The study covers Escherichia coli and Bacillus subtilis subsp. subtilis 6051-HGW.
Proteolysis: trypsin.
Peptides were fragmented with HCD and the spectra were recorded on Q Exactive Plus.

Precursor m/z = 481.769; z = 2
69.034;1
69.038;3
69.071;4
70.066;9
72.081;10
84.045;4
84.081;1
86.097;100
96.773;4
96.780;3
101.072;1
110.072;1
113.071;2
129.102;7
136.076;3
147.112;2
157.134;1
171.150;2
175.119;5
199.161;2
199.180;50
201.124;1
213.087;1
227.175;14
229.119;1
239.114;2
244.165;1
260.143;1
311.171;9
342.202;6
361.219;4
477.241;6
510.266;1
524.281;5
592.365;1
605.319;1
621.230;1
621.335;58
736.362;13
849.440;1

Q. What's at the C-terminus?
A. Arginine, i.e. R.

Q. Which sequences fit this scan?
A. ILDPYSVR
Certainty: secure

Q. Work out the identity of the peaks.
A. immonium P = 70.07; immonium V = 72.08; immonium L/I = 86.10; immonium Y = 136.08; y1 = 175.12; a2 = 199.18; int LD-28 = 201.12; int DP = 213.09; b2 = 227.18; int LD = 229.12; y5^2 = 311.17; b3 = 342.20; y3 = 361.22; y4 = 524.28; y5 = 621.34; y6 = 736.36; y7 = 849.44

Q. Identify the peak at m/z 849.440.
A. That's y7 at m/z 849.440, in other words the last 7 residues (LDPYSVR), charge 1+.

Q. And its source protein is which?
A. Immunity protein YxxD (yxxD, P40737, Bacillus subtilis), residues 59 to 66.

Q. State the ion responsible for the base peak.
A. The peak at m/z 86.097 comes from immonium L/I, that is, the immonium ion of leucine or isoleucine.